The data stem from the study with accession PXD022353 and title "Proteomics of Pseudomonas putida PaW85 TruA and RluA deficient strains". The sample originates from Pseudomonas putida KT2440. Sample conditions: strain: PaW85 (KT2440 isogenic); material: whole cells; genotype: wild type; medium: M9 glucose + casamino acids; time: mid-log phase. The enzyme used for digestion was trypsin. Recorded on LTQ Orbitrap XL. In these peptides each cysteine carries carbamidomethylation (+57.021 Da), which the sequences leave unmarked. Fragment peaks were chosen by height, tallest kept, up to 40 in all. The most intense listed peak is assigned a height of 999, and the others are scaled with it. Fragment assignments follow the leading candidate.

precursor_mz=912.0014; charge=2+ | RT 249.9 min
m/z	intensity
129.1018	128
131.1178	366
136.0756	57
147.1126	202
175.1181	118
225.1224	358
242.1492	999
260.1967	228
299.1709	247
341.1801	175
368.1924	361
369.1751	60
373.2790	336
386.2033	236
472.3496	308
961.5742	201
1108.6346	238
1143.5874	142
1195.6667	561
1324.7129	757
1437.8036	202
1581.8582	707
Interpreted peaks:
y1 +K: 147.11
y2 +L: 260.20
y3 +L: 373.28
y4 +V: 472.35
y8: 961.57
y9 +F: 1108.63
y10 +S: 1195.67
y11 +E: 1324.71
y12 +I: 1437.80
y14 +GS: 1581.86
b2 +LQ: 242.15
b3 +G: 299.17
b4 +S: 386.20
y1-H2O: 129.10
b2-NH3: 225.12
b4-H2O: 368.19
b4-NH3: 369.18
Hits:
1. LQGSIESFDQFVVLLK	secure
Modified residues: none | Calculated monoisotopic mass: 1821.9877 Da | Precursor error: +0.3 ppm | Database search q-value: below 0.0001 | Protein match: RNA-binding protein Hfq (hfq, Q88DD3) | Protein positions: 32-47 | Neutral mass: 1821.988 Da | Order taken from the database: L1-Q2, D9-V12